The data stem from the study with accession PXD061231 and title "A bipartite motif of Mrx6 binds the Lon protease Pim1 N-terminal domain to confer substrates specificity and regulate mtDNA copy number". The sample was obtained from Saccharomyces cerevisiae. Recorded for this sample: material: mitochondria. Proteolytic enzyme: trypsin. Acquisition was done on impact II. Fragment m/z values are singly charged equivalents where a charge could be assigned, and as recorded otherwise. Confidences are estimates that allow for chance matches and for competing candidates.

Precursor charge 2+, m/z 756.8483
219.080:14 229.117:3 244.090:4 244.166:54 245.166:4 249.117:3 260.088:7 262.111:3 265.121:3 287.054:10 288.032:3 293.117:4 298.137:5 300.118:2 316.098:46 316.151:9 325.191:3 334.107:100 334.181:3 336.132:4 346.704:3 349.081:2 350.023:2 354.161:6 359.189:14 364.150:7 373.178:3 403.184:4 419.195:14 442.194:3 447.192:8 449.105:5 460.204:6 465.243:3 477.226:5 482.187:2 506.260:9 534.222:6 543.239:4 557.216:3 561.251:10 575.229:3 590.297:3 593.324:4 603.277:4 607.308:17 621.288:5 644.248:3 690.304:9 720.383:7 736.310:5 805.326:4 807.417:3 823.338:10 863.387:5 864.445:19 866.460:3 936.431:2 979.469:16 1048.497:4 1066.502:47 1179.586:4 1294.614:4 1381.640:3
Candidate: MSDISDGSLTFDPK
Probability: 0.99
Alternatives: none
Elemental formula: C64H101N15O25S
Precursor error: +0.4 ppm
Share of listed intensity explained: 73%
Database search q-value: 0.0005
Precursor neutral mass: 1511.682 Da
Residues whose order the peaks leave open: P13-K14
Interpreted peaks: 244.166 y2 | 359.189 y3 | 506.260 y4 | 607.308 y5 | 720.383 y6 | 807.417 y7 | 864.445 y8 | 979.469 y9 | 1066.502 y10 | 1179.586 y11 | 590.297 y11(2+) | 1294.614 y12 | 1381.640 y13 | 219.080 b2 | 334.107 b3 | 447.192 b4 | 534.222 b5 | 1048.497 y10-H2O | 316.098 b3-H2O | 419.195 a4 | 229.117 int DI | 260.088 int SDG | 298.137 int SDI-H2O | 316.151 int SDI | 364.150 int TFD | 403.184 int SDIS